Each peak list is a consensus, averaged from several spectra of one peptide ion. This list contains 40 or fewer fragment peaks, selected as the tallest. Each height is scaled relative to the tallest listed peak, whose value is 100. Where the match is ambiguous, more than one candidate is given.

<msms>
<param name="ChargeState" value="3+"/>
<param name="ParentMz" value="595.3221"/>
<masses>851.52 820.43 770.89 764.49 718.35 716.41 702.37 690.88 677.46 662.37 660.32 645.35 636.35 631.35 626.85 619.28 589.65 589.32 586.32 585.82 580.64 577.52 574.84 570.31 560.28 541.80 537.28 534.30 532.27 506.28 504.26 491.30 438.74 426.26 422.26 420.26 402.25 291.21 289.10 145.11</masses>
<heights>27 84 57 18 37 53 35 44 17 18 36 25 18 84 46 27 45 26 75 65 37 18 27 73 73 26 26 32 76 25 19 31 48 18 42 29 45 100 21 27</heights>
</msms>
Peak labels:
ion	m/z
y1	291.21
y3	677.46
y4	764.49
y5	851.52
y5++	426.26
y6++	506.28
y7++	541.80
y8++	570.31
y9++	626.85
y10++	662.37
y11++	690.88
y12++	770.89
b4	532.27
b5	645.35
b6	702.37
prec-H2O+++	589.32
prec-NH3+++	589.65
internal C(cam)GA	289.10
cleaved tag	145.11
Proposed sequence: (itraq4)-VC(cam)GAIGAC(cam)SSNK(itraq4)K(itraq4)
Reliability: confident, 99%
Competing matches: -
Mods: an iTRAQ 4-plex tag on the N-terminus, carbamidomethylation on C2, carbamidomethylation on C8, an iTRAQ 4-plex tag on K12 and an iTRAQ 4-plex tag on K13
Matched intensity: 44%
Cleavages seen: 11 of 12

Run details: The sample derives from Plasmodium falciparum. Fragmentation type: HCD.